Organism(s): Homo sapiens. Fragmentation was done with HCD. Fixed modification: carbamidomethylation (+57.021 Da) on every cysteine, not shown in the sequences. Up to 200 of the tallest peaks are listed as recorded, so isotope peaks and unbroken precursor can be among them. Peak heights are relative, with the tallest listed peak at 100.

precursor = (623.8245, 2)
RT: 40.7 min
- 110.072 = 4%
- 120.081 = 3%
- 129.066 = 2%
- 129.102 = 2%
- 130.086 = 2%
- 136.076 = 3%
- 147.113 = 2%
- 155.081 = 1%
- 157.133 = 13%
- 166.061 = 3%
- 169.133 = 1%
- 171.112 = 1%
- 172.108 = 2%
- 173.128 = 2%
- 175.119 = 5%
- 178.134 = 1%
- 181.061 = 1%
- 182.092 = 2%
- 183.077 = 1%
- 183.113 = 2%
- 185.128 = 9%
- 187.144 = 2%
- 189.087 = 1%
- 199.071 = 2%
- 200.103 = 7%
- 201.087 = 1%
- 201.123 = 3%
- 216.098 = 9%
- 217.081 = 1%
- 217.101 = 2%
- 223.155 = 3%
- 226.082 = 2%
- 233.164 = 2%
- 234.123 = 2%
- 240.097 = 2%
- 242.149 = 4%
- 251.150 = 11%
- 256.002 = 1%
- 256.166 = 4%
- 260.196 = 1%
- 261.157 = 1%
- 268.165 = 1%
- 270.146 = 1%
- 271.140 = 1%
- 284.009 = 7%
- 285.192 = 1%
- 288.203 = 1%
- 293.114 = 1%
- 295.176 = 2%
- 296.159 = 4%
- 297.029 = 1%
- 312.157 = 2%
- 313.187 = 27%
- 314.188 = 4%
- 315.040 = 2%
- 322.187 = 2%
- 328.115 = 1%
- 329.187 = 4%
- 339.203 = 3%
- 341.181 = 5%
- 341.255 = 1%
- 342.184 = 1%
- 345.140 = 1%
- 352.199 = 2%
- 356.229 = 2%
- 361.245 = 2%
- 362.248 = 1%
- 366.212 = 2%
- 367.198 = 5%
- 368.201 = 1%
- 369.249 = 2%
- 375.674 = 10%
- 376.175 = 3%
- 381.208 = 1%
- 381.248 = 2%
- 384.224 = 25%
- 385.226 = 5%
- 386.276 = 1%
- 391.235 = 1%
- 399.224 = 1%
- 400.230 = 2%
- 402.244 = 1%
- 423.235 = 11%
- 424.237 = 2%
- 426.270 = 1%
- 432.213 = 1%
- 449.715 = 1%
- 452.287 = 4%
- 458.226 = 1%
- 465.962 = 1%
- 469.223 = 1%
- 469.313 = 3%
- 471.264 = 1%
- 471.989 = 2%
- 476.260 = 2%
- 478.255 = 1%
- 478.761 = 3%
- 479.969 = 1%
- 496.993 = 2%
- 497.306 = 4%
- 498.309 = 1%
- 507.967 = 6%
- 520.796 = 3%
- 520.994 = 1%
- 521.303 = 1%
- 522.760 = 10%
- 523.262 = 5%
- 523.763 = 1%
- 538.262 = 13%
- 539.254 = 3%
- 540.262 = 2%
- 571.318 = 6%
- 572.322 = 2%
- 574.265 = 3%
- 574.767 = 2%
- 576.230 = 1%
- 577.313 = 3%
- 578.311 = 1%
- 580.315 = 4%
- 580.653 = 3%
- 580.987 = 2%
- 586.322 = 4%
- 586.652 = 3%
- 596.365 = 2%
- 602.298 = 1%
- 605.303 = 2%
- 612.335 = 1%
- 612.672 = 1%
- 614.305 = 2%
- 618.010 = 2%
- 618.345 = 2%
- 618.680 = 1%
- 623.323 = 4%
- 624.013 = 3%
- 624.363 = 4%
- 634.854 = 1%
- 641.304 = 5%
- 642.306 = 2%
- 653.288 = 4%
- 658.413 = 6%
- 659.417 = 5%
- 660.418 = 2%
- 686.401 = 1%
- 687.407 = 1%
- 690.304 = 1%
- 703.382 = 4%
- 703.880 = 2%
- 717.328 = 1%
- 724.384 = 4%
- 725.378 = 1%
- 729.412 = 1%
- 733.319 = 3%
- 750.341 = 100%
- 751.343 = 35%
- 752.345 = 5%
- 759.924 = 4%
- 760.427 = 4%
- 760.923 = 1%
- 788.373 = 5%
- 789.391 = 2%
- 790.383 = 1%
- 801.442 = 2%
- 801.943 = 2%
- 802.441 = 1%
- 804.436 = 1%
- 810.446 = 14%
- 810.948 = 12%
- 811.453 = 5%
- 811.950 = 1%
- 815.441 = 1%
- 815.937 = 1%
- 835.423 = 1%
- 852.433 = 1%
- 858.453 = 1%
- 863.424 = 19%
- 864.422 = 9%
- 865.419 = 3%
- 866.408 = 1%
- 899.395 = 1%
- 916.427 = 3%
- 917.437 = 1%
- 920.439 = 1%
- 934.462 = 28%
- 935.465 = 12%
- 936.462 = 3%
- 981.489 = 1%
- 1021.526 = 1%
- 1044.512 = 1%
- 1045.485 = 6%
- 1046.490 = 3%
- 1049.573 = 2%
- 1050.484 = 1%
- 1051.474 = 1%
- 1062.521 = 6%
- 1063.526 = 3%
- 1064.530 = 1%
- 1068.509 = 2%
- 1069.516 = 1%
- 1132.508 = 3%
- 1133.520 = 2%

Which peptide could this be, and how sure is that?
ALQALPDDTFR (99%)

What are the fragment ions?
Imm-F = 120.08; a2 = 157.13; int QA-CO = 172.11; y1 = 175.12; b2 = 185.13; int DT-CO = 189.09; int DT-H2O = 199.07; int QA = 200.10; int DT = 217.08; int LQ = 242.15; a3 = 285.19; b3-H2O = 295.18; b3-NH3 = 296.16; b3 = 313.19; b3 M+1 = 314.19; y2 = 322.19; int PDD = 328.12; a4 = 356.23; b4-H2O = 366.21; b4-NH3 = 367.20; b4-NH3 M+1 = 368.20; y6++ = 375.67; y6++ M+1 = 376.18; b4 = 384.22; b4 M+1 = 385.23; y3 = 423.24; y3 M+1 = 424.24; int LQAL = 426.27; y7++ = 432.21; a5 = 469.31; b5 = 497.31; b5 M+1 = 498.31; y9-H2O++ = 522.76; y9-H2O++ M+1 = 523.26; y9-H2O++ M+2 = 523.76; y4 = 538.26; int PDDTF = 576.23; y5 = 653.29; y6-NH3 = 733.32; y6 = 750.34; y6 M+1 = 751.34; y6 M+2 = 752.35; y7 = 863.42; y7 M+1 = 864.42; y7 M+2 = 865.42; y8 = 934.46; y8 M+1 = 935.47; y8 M+2 = 936.46; y9-H2O = 1044.51; y9-NH3 = 1045.49; y9-NH3 M+1 = 1046.49; y9 = 1062.52; y9 M+1 = 1063.53; y9 M+2 = 1064.53

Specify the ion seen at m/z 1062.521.
m/z 1062.521, ion y9, the last 9 residues (QALPDDTFR), charge 1+.

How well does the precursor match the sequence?
The calculated value is m/z 623.8250, and the resulting error is -0.7 ppm.

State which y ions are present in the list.
y1, y2, y3, y4, y5, y6, y7, y8 and y9.